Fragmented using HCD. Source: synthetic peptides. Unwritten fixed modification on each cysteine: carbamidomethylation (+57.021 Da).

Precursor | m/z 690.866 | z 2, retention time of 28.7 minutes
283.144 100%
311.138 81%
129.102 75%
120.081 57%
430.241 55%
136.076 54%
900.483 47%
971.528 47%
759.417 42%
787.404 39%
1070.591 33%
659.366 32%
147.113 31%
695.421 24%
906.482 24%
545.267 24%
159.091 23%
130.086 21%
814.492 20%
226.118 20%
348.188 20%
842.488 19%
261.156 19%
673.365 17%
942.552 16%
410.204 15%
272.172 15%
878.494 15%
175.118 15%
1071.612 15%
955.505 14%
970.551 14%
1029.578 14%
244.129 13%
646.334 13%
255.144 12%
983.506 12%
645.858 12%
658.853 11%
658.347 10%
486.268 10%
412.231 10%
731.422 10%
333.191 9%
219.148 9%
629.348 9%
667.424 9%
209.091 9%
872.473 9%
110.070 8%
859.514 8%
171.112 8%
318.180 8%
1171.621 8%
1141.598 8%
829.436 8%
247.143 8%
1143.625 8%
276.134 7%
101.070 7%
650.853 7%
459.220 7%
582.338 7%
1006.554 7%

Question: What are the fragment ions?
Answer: y1 +R = 175.118, y2 +P = 272.172, y4 +GT = 430.241, y5 +D = 545.267, y6 +K = 673.365, y7 +N = 787.404, y8 +L = 900.483, y9 +A = 971.528, y9^2 = 486.268, y10 +V = 1070.591, b2 +YF = 311.138, b3 +V = 410.204, y2-17 = 255.144, y4-18 = 412.231, a2 = 283.144, int VA = 171.112, int FV-28 = 219.148, int KD = 244.129, int FV = 247.143, int FVA = 318.180, immonium F = 120.081, immonium Y = 136.076

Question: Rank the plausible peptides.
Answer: YFVALNKDGTPR [0.99]

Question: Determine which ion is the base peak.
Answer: The peak at m/z 283.144 belongs to a2, i.e. the first 2 residues (YF), charge 1+, minus CO.

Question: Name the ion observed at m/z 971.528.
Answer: m/z 971.528 corresponds to y9, i.e. the last 9 residues (ALNKDGTPR), charge 1+.